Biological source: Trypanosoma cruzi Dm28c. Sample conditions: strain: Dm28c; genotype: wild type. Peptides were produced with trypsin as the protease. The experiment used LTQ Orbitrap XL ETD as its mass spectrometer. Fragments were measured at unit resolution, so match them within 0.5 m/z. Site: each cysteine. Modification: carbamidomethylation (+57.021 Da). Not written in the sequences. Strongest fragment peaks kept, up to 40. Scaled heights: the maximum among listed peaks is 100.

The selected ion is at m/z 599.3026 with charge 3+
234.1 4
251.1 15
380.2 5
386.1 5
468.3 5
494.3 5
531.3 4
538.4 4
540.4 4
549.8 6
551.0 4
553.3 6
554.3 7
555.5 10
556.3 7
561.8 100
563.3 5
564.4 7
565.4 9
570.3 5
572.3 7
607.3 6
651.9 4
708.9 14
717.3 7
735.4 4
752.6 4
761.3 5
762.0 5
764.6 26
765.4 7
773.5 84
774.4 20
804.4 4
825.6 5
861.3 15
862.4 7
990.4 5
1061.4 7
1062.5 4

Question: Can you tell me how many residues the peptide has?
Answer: Residues: 16.

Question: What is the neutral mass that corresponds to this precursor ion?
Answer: M = (m/z − 1.00728) × 3 = 1794.886 Da.

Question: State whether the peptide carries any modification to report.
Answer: Nope.

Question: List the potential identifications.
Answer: IHENLKAEGSGQQEQK, 99%

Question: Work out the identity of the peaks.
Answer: 717.3: y6, 804.4: y7, 861.3: y8, 990.4: y9, 1061.4: y10, 651.9: y12²⁺, 708.9: y13²⁺, 773.5: y14²⁺, 561.8: y15³⁺, 251.1: b2, 380.2: b3, 494.3: b4, 607.3: b5, 735.4: b6, 468.3: b8²⁺, 540.4: b10²⁺, 761.3: b14²⁺, 386.1: y3-H2O, 764.6: y14-H2O²⁺, 555.5: y15-H2O³⁺, 862.4: y8+i

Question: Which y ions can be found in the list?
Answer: y6, y7, y8, y9, y10, y12, y13, y14 and y15.

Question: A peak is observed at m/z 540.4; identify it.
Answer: The peak at m/z 540.4 is the ion b10²⁺, which here means the first 10 residues (IHENLKAEGS), charge 2+.

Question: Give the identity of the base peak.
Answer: m/z 561.8 is identified as y15³⁺, representing the last 15 residues (HENLKAEGSGQQEQK), charge 3+.

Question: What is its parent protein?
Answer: non-specific serine/threonine protein kinase (C4B63_111g39, A0A2V2URP5), residues 300 to 315 (not unique: other genes encoding it, 19).